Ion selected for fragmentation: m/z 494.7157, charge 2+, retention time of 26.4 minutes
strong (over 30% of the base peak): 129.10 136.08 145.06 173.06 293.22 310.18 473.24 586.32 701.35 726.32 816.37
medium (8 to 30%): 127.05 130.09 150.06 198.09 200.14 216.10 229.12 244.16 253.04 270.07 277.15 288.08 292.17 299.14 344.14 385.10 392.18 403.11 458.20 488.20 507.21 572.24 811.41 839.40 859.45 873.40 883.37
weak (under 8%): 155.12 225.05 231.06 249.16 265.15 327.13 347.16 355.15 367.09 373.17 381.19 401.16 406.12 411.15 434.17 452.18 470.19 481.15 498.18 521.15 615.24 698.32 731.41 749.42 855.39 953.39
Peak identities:
- y1-H2O, 129.10
- y1-NH3, 130.09
- imm Y, 136.08
- a2, 145.06
- b2, 173.06
- internal-DI, 229.12
- internal-DD, 231.06
- internal-IY-CO, 249.16
- b3-H2O, 270.07
- internal-IY, 277.15
- b3, 288.08
- y2-H2O, 292.17
- internal-YY-CO, 299.14
- y2, 310.18
- internal-YY, 327.13
- internal-DDI, 344.14
- b4-H2O, 385.10
- internal-DIY, 392.18
- internal-GDDI, 401.16
- b4, 403.11
- y3, 473.24
- b5-H2O, 498.18
- internal-DDIY, 507.21
- y4, 586.32
- y5, 701.35
- y6, 816.37
- y7-H2O, 855.39
- y7, 873.40
Sequence: DGDDIYYK (high, 99%)
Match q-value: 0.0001 | From protein: Chaperone protein DnaJ (dnaJ, P45555) | Location: 268-275 | Organism: Staphylococcus aureus

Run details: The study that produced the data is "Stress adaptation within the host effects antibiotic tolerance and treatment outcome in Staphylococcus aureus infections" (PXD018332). The sample comes from Staphylococcus aureus. Experimental condition: extract: insoluble protein fraction, trypsin digest. Peptides were generated by digestion with trypsin. Instrument for these spectra: Q Exactive.